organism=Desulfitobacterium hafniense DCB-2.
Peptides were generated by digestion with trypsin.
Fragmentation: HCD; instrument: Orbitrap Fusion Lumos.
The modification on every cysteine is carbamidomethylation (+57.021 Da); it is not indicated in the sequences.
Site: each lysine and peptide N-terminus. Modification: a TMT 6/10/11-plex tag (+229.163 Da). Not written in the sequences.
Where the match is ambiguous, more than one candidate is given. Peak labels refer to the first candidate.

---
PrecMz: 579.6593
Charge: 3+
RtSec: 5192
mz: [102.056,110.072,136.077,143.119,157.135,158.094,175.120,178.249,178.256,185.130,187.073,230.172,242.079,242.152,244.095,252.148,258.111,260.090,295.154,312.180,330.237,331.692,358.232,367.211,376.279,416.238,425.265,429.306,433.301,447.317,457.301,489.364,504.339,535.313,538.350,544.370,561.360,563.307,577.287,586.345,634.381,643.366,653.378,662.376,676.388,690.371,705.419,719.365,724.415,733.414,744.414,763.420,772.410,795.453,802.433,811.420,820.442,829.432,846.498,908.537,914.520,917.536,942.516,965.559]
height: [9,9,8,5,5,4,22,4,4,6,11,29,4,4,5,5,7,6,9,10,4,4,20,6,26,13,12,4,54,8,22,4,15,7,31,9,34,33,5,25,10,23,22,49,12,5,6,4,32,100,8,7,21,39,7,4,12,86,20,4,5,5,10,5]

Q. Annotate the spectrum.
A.
  175.120 y1
  312.180 y2
  425.265 y3
  538.350 y4
  653.378 y5
  724.415 y6
  795.453 y7
  908.537 y8
  965.559 y9
  690.371 y13++
  358.232 b1
  457.301 b2
  586.345 b3
  643.366 b4
  772.410 b5
  829.432 b6
  942.516 b7
  158.094 y1-NH3
  295.154 y2-NH3
  811.420 b6-H2O
  330.237 a1
  429.306 a2
  744.414 a5
  914.520 a7
  157.135 LA-CO internal
  185.130 LA internal
  187.073 EG internal
  242.152 GLA internal
  244.095 GEG internal
  258.111 AAD internal
  102.056 Imm-E
  110.072 Imm-H
  230.172 tag ion

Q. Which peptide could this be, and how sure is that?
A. {"QVEGEGLAADLLHR": "99%"}

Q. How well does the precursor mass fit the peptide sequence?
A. We calculate m/z 579.6546, so the error is +8.1 ppm.

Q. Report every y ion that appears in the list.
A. y1, y2, y3, y4, y5, y6, y7, y8, y9 and y13.